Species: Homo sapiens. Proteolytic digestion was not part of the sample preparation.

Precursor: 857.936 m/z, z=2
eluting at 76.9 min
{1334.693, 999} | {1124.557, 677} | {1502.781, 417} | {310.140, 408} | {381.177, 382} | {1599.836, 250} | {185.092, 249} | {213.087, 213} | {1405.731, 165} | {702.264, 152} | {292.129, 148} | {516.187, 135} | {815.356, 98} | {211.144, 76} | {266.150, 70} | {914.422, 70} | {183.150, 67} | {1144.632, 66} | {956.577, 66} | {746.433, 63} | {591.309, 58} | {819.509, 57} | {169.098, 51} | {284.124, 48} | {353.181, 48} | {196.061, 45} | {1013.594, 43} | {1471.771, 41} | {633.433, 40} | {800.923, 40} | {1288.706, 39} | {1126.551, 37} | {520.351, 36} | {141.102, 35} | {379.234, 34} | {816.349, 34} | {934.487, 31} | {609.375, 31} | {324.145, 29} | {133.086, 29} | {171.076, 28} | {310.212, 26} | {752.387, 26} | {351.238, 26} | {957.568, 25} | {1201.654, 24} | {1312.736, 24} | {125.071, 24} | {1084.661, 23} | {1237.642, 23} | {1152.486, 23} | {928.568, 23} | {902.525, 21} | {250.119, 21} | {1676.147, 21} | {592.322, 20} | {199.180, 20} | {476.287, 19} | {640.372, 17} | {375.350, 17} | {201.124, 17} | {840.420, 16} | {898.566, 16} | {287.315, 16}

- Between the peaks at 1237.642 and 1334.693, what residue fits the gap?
  Gap of 97.051 observed, consistent with residue mass 97.053 for proline (P).

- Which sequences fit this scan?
  DPPAPLPLVIWHGMGD
Certainty: secure
Close rivals: nothing close

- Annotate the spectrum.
  y5+ (516.187), y6+ (702.264), y7+ (815.356), y8+ (914.422), y10+ (1124.557), y11+ (1237.642), y12+ (1334.693), y13+ (1405.731), y14+ (1502.781), y15+ (1599.836), b2+ (213.087), b3+ (310.140), b4+ (381.177), b6+ (591.309), b3-H2O+ (292.129), a2+ (185.092), a4+ (353.181), internal PA-CO (141.102), internal PA (169.098), internal PL-CO (183.150), internal PL (211.144), internal PPA (266.150), internal PLV (310.212), internal WH (324.145), internal PAPL (379.234), internal PPAPL (476.287), internal PLPLV (520.351), internal PLVIW (609.375), internal PLPLVI (633.433), internal PLVIWH (746.433)

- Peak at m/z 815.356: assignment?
  The peak at m/z 815.356 is the ion y7+, which here means the last 7 residues (IWHGMGD), charge 1+.

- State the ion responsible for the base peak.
  It is y12+ at m/z 1334.693: the last 12 residues (PLPLVIWHGMGD), charge 1+.